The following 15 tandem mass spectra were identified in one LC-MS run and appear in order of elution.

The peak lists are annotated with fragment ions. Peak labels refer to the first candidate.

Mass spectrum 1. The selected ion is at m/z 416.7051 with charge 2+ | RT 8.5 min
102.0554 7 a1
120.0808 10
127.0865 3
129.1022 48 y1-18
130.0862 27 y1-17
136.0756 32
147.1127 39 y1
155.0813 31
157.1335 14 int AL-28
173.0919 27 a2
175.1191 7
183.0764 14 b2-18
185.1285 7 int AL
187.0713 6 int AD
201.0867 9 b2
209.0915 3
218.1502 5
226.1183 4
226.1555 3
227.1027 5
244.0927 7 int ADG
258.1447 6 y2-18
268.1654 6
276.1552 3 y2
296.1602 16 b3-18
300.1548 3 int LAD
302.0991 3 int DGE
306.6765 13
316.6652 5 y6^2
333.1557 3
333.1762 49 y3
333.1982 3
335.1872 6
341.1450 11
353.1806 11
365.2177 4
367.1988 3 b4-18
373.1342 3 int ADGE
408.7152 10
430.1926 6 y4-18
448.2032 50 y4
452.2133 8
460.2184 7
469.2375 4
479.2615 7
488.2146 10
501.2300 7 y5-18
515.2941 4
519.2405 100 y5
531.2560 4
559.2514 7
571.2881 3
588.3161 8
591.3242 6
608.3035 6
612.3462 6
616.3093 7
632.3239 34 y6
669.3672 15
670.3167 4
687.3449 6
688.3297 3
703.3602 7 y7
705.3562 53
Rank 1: EALADGEK (confidence 99%)
Probable co-eluting peptide: KPENFAK [z=2] - y2 218.1502, b2 226.1555, y3 365.2177, b4 469.2375, y4 479.2615, y5 608.3035, b5 616.3093, b6 687.3449, y6 705.3562

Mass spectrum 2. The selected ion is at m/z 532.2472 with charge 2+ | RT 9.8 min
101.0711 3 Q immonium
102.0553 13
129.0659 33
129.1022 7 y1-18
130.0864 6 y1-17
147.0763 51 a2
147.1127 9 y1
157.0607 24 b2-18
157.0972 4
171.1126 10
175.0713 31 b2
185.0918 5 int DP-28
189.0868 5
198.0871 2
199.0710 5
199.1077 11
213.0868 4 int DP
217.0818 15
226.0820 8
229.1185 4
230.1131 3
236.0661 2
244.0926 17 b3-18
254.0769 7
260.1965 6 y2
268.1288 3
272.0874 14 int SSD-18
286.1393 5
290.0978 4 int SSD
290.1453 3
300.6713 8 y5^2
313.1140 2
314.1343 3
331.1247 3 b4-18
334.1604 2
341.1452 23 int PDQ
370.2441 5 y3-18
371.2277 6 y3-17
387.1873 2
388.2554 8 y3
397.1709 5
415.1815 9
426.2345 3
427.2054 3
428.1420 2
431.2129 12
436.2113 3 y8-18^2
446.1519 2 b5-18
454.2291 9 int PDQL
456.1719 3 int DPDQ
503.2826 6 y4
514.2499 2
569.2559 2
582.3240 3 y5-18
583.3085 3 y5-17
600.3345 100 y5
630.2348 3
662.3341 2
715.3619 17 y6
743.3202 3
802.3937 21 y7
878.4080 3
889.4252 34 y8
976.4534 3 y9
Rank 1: SSSSDPDQLK (confidence 99%)

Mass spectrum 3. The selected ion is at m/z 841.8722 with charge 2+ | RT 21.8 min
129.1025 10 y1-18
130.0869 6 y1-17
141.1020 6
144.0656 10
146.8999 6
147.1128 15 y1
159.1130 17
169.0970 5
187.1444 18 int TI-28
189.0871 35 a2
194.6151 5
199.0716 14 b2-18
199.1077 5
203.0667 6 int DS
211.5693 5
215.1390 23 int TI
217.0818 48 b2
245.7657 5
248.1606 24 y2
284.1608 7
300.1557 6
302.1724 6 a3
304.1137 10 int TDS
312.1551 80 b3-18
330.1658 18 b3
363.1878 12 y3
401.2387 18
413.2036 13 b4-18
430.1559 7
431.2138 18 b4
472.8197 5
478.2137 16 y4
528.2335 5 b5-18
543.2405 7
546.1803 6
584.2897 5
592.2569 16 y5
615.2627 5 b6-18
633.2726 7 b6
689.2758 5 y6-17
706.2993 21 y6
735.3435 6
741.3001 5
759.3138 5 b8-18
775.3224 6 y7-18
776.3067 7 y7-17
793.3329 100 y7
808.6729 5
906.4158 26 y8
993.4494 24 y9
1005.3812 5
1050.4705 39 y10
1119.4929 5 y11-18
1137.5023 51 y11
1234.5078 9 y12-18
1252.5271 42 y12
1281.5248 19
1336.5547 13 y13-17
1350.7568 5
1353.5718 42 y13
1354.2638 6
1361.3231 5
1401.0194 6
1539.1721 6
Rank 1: DTITDSGSISNNDDTK (confidence 99%)

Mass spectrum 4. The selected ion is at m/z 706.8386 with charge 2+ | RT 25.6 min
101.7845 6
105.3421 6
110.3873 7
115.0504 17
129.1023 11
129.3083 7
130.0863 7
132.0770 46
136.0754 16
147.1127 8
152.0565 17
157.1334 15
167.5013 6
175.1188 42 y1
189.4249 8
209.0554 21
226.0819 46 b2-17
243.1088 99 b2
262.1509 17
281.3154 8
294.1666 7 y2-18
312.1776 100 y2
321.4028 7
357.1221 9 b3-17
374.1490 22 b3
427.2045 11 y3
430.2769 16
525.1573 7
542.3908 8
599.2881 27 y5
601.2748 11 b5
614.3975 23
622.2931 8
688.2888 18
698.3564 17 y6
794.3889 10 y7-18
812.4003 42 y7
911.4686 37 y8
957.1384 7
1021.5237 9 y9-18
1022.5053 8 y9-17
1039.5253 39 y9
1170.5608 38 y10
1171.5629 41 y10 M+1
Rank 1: NQMQVNVTADHR (confidence 99%)

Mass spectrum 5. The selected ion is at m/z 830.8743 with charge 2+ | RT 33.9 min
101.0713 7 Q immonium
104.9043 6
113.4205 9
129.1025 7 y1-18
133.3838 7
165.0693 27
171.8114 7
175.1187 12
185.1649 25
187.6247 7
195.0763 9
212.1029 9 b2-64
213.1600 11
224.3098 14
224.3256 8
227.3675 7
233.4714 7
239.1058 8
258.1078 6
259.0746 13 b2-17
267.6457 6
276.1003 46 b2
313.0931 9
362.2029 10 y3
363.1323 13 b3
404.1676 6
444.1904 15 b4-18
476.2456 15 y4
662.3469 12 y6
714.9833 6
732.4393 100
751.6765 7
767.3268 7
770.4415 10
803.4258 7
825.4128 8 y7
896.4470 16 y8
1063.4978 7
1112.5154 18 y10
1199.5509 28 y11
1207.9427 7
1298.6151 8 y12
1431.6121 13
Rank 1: M(ox)QSVSSEAYSVNSQK (confidence 99%)

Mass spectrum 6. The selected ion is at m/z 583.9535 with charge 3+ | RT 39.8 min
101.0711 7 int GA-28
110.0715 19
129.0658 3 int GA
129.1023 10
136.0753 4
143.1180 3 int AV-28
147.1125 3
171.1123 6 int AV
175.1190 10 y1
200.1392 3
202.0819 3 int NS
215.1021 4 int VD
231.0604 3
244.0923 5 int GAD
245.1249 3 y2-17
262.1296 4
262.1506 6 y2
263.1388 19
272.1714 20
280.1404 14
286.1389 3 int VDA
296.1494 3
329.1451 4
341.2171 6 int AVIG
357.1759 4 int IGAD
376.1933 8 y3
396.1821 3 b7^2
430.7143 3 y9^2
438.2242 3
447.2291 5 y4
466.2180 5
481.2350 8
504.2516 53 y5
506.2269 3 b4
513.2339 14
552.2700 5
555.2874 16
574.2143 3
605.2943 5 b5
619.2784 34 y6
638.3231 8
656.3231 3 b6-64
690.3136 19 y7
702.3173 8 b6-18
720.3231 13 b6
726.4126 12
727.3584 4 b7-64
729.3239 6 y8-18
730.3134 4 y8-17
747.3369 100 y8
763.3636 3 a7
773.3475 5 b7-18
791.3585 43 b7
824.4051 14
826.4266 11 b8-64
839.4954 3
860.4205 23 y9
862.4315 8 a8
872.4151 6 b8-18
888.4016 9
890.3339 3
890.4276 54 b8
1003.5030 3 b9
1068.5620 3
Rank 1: KTM(ox)EVDAVIGADGANSR (confidence 99%)

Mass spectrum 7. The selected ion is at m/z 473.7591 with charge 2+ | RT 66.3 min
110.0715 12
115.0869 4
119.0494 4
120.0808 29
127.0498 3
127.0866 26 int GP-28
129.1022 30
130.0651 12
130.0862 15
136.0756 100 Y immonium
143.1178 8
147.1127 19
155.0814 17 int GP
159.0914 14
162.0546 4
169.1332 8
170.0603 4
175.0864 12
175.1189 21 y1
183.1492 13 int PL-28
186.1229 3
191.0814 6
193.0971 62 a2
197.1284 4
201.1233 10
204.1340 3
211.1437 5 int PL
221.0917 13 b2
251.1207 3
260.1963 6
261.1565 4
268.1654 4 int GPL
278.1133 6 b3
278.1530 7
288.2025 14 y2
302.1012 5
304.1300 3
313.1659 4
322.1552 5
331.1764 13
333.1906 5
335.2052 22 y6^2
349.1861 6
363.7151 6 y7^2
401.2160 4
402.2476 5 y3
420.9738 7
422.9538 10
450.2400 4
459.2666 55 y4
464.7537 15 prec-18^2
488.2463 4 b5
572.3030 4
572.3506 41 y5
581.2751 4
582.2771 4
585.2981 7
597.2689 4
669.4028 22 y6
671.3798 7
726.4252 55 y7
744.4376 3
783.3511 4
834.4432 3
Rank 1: GYGPLGNLR (confidence 99%)

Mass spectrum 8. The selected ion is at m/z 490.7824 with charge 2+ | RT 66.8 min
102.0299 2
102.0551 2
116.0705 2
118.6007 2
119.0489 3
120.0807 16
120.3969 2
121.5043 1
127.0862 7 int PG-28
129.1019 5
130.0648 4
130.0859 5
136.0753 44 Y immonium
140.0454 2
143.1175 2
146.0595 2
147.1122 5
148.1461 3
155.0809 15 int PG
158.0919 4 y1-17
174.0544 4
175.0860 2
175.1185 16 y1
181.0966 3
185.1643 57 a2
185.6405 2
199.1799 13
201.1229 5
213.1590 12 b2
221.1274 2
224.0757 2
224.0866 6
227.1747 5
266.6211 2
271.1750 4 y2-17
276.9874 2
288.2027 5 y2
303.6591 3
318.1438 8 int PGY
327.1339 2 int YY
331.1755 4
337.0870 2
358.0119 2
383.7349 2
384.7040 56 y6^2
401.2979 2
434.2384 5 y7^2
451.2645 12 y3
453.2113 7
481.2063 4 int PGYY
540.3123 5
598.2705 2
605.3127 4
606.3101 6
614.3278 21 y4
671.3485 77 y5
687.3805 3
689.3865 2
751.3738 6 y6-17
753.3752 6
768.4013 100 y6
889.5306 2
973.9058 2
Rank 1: IVPGYYLR (confidence 99%)

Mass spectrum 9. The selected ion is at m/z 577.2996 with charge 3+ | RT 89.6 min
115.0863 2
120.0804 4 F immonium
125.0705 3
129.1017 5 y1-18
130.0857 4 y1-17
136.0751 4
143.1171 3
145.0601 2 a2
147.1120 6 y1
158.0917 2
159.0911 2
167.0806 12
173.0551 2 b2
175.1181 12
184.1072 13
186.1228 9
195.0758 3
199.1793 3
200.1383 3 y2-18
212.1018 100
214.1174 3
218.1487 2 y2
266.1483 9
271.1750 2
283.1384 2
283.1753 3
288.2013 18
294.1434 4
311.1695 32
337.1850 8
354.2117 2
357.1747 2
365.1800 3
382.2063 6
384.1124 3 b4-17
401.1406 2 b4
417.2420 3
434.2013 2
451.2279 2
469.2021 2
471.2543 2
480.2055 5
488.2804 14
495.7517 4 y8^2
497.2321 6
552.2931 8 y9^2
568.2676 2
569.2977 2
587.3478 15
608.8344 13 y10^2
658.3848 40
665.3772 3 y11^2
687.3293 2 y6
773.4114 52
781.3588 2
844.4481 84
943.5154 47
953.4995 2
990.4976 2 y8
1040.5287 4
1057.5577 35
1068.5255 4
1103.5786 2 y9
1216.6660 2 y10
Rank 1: DGNNILLFRPEENAK (confidence 90%)

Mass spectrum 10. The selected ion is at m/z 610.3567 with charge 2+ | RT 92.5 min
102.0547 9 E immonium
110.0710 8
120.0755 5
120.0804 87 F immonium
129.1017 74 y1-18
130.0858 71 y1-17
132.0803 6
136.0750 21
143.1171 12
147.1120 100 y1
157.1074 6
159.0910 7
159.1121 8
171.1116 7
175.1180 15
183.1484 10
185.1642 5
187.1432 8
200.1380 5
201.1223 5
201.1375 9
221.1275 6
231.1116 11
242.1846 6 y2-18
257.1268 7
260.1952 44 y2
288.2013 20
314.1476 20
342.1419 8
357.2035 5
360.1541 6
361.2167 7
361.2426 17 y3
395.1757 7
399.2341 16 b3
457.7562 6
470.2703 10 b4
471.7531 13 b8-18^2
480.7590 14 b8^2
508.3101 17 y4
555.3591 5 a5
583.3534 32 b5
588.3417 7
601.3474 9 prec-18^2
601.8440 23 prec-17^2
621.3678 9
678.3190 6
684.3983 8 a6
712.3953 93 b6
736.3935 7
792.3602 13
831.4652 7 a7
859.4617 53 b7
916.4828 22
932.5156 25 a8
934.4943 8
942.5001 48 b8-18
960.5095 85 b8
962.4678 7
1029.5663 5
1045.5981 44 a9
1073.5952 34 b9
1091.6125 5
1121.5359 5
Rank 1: RIEAIEFTIK (confidence 99%)

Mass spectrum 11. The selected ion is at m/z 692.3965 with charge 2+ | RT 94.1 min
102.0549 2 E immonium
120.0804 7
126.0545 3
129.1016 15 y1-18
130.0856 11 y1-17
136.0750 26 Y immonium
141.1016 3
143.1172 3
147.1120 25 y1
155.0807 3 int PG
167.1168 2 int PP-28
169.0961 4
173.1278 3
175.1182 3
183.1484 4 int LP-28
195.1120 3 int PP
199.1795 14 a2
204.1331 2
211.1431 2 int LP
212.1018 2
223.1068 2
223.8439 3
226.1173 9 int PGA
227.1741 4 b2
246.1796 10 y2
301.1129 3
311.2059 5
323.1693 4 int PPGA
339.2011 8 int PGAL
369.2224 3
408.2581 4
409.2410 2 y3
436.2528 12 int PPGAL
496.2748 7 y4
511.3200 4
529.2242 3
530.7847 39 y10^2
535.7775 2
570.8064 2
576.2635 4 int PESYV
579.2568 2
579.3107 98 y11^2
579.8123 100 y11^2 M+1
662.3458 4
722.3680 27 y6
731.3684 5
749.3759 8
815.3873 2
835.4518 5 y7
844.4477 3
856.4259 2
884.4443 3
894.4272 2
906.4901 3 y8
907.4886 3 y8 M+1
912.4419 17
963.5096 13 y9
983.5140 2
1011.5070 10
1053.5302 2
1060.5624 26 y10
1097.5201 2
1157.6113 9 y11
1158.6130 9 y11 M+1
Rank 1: LLPPGALPESYVK (confidence 99%)

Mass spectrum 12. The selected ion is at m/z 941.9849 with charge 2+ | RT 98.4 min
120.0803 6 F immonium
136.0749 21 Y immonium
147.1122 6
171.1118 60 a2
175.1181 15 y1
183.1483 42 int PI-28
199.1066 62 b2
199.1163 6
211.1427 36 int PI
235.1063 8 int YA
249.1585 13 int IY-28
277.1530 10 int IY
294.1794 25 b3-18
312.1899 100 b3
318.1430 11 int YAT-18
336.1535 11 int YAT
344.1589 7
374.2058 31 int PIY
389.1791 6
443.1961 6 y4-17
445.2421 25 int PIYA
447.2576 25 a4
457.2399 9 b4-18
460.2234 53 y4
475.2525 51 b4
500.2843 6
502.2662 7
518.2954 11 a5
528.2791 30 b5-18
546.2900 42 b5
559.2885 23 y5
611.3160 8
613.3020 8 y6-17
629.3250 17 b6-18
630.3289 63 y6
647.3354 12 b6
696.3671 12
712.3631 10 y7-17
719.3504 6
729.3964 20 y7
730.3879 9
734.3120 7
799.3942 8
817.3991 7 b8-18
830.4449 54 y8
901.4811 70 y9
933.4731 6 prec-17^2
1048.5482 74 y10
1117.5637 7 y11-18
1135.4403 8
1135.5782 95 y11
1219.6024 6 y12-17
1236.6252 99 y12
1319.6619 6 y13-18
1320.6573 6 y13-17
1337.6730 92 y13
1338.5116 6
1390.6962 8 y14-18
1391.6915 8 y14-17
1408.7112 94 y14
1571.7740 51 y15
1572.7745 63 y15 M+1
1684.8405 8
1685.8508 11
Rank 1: TPIYATTSFATVAVGNNR (confidence 99%)

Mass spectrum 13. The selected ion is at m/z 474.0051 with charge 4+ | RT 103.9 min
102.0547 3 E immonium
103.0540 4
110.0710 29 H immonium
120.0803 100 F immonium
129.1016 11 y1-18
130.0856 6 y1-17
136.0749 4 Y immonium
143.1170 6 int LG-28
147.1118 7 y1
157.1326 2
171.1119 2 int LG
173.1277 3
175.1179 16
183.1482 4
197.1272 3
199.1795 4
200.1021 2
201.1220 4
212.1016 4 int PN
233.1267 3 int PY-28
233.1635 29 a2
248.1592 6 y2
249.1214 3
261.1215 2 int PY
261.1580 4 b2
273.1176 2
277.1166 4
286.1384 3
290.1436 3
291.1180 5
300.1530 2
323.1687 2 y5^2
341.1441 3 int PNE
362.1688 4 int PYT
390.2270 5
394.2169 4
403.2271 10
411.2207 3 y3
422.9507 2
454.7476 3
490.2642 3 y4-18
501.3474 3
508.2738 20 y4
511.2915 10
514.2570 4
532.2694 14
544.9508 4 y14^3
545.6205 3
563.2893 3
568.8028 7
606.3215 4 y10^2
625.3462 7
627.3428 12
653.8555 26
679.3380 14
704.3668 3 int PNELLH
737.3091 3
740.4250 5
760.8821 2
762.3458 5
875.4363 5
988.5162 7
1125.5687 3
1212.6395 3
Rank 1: FLLGNHPNELLHPYTK (confidence 90%)

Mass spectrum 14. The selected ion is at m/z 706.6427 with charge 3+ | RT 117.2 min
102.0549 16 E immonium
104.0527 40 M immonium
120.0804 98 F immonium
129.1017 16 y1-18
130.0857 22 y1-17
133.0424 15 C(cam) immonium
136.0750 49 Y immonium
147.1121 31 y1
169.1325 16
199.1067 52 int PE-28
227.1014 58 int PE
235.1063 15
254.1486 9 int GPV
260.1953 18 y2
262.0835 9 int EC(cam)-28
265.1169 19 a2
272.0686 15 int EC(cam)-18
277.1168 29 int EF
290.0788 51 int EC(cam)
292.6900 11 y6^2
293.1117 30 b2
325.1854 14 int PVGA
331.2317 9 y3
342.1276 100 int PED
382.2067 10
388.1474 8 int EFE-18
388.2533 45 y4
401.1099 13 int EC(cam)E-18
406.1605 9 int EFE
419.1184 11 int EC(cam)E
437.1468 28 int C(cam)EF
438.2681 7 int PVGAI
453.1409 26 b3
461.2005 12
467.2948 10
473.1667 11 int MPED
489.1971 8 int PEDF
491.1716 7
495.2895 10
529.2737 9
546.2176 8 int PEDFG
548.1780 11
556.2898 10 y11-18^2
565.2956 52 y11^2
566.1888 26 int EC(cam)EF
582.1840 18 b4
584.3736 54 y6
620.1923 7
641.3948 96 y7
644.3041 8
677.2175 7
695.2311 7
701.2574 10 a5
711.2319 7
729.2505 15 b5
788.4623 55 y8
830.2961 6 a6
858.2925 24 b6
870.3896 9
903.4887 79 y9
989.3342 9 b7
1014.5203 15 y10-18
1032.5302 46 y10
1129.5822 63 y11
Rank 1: YEC(cam)EFEMPEDFGPVGAIK (confidence 99%)

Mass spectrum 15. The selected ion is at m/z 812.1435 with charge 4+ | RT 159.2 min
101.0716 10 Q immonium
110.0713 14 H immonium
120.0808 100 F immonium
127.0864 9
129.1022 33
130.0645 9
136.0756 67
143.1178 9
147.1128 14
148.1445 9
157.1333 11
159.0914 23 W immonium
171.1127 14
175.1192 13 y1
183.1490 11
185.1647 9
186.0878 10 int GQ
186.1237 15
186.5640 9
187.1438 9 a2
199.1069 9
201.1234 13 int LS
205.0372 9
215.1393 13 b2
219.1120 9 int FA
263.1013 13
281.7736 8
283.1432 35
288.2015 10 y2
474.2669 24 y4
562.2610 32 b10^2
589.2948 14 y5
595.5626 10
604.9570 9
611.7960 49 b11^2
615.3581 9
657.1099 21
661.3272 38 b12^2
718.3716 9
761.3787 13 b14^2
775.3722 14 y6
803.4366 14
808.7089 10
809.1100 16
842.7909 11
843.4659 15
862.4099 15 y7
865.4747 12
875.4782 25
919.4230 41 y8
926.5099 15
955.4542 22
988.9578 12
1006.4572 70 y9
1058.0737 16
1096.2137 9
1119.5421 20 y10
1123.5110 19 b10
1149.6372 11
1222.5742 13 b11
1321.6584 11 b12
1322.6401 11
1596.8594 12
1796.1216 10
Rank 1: LTGHSHFVEDVVLSSDGQFALSGSWDGELR (confidence 90%)

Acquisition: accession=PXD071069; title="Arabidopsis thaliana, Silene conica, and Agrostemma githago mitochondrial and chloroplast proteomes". Recorded for this sample: organism: Arabidopsis thaliana; strain: Col-0; material: purified chloroplasts from rosette leaves; time: about 9 weeks after sowing; medium: potting mix, short day (10 h light); extract: PreOmics iST lysis, S-trap tryptic digest. Cleaved with trypsin. Instrument = Q Exactive HF; fragmentation = HCD.